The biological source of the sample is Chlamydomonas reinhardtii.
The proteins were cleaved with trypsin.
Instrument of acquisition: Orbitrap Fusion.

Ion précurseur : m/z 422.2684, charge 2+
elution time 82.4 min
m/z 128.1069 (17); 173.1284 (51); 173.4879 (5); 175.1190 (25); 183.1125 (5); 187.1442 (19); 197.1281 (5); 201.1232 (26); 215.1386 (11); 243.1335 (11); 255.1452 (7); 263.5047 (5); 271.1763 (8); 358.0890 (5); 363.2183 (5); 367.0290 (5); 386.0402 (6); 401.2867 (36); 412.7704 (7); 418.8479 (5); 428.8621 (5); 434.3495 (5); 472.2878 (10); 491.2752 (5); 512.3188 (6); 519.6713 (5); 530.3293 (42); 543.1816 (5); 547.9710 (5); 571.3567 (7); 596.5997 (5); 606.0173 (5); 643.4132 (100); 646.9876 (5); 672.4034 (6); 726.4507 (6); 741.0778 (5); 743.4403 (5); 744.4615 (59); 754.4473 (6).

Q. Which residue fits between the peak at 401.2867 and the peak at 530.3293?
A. The spacing comes out at 129.0426. That corresponds to glutamate (E), residue mass 129.0426.

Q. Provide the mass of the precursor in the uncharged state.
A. From (m/z − 1.00728) × 2 we get 842.522 Da.

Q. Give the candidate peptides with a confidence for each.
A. VTLELLR (0.99)

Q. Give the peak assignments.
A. a2 (173.1284), y1 (175.1190), b2-H2O (183.1125), int. TL-CO (187.1442), int. TL-H2O (197.1281), b2 (201.1232), int. TL (215.1386), int. LE (243.1335), y2-NH3 (271.1763), y3 (401.2867), y4-H2O (512.3188), y4 (530.3293), y5 (643.4132), y6-H2O (726.4507), y6 (744.4615)

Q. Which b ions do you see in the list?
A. b2.